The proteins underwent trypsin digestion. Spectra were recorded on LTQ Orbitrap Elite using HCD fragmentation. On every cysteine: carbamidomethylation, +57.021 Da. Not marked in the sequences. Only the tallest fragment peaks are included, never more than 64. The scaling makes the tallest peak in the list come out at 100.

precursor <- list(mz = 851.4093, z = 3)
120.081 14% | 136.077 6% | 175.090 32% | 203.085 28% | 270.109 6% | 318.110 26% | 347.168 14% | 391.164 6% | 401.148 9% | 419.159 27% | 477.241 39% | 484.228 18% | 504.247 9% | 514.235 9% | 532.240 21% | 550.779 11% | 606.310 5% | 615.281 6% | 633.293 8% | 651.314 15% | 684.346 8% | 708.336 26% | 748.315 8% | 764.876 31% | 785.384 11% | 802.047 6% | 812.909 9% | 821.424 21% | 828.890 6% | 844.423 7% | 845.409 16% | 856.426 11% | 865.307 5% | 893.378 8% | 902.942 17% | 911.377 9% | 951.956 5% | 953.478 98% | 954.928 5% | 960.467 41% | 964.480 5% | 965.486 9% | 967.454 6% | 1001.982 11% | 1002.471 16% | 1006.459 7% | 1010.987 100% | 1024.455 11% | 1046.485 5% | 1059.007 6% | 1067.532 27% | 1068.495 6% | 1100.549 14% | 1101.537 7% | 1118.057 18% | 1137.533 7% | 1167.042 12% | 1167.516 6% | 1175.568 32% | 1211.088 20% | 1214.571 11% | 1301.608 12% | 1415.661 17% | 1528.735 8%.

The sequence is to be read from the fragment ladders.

The precursor's neutral mass is 2551.206 Da, given m/z 851.4093 and charge 3+.

y ions, from the C-terminus, starting at water plus a proton (19.018):
y ion 347.168: +328.150 = residues left unassigned
y ion 484.228: +137.060 = H
y ion 684.346: +200.118 = a gap that fits L/I + S, or T + V (order open)
y ion 785.384: +101.038 = T
y ion 856.426: +71.042 = A
y ion 953.478: +97.052 = P
y ion 1100.549: +147.071 = F
y ion 1301.608: +201.059 = a gap that fits N + S (order open)
y ion 1415.661: +114.053 = N
y ion 1528.735: +113.074 = L/I
Final y -> MH+: 1023.48 = residues left unassigned

b series, reading in from the N-terminus, initial value a proton (1.007):
b2 203.085: +202.078 = a gap that fits A + M, or D + S, or T + T (order open)
b3 318.110: +115.025 = D
b4 419.159: +101.049 = T
b5 532.240: +113.081 = L/I
b6 633.293: +101.053 = T
b7 748.315: +115.022 = D
b8 911.377: +163.062 = Y
b9 1024.455: +113.078 = L/I
b10 1137.533: +113.078 = L/I

These steps get as far as <gap 202.078>DTLTDYLLN<gap 201.059>FPAT<gap 200.118>H<gap 328.150>, leaving the gaps open. Any L could be I.

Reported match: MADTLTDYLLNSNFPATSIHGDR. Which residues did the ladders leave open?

202.078 = MA (calculated 202.078)
201.059 = SN (calculated 201.075)
200.118 = SI (calculated 200.116)
328.150 = GDR (calculated 328.150)
The whole peptide comes to 2551.201 Da, against 2551.206 measured.

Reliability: near certain
Fragment assignments:
mz,ion
120.081,imm(F)
136.077,imm(Y)
175.090,a(2)
203.085,b(2)
318.110,b(3)
347.168,y(3)
391.164,a(4)
401.148,b(4)-H2O
419.159,b(4)
477.241,y(9)^2
484.228,y(4)
504.247,a(5)
514.235,b(5)-H2O
532.240,b(5)
550.779,y(10)^2
615.281,b(6)-H2O
633.293,b(6)
651.314,y(12)^2
684.346,y(6)
708.336,y(13)^2
748.315,b(7)
764.876,y(14)^2
785.384,y(7)
812.909,y(15)-NH3^2
821.424,y(15)^2
845.409,precursor-H2O^3
856.426,y(8)
893.378,b(8)-H2O
902.942,y(16)^2
911.377,b(8)
951.956,y(17)-NH3^2
953.478,y(9)
960.467,y(17)^2
1001.982,y(18)-H2O^2
1002.471,y(18)-NH3^2
1006.459,b(9)-H2O
1010.987,y(18)^2
1024.455,b(9)
1059.007,y(19)-NH3^2
1067.532,y(19)^2
1100.549,y(10)
1118.057,y(20)^2
1137.533,b(10)
1167.042,y(21)-NH3^2
1175.568,y(21)^2
1211.088,y(22)^2
1214.571,y(11)
1301.608,y(12)
1415.661,y(13)
1528.735,y(14)